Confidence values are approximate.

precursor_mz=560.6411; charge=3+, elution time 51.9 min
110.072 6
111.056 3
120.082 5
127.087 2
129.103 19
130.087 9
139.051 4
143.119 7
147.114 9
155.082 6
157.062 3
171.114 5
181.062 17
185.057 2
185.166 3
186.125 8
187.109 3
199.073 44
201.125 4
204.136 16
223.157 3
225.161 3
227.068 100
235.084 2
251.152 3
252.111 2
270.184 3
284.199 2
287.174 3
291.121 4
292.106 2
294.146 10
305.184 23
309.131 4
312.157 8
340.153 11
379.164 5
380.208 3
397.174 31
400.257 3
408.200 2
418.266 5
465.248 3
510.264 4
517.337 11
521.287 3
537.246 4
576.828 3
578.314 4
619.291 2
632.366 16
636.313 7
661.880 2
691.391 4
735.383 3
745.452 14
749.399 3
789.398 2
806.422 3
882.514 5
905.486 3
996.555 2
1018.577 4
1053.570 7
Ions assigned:
imm. H 110.072
y1-H2O+ 129.103
y1-NH3+ 130.087
int(IG-CO) 143.119
y1+ 147.114
int(IG) 171.114
y2-H2O+ 186.125
y2-NH3+ 187.109
y4-NH3++ 201.125
y2+ 204.136
int(HI-CO) 223.157
b2-H2O+ 227.068
int(HI) 251.152
int(NH) 252.111
int(GLV) 270.184
int(IGL) 284.199
y3-H2O+ 287.174
y3+ 305.184
int(GNH) 309.131
b3-H2O+ 340.153
b4-H2O+ 397.174
y4-H2O+ 400.257
int(VGNH) 408.200
y4+ 418.266
int(HIDV) 465.248
b5-H2O+ 510.264
y5+ 517.337
y11++ 576.828
y6+ 632.366
y13++ 661.880
y7+ 745.452
y8+ 882.514
y9+ 996.555
y10+ 1053.570
Best match: [Acetyl]-SDIGLVGNHIDVLTGK (99%)
Formula: C73H122N20O25
Theoretical neutral mass: 1678.8890 Da
Precursor error: +7.4 ppm
Matched intensity: 67%
Source protein: ER degradation-enhancing alpha-mannosidase-like protein 2 (EDEM2, Q9BV94)
Precursor neutral mass: 1678.901 Da
Stretches of unproven order: S1-I3, G4-L5

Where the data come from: Material from Homo sapiens was analysed. The proteins had been digested by trypsin. Which fragmentation method? HCD.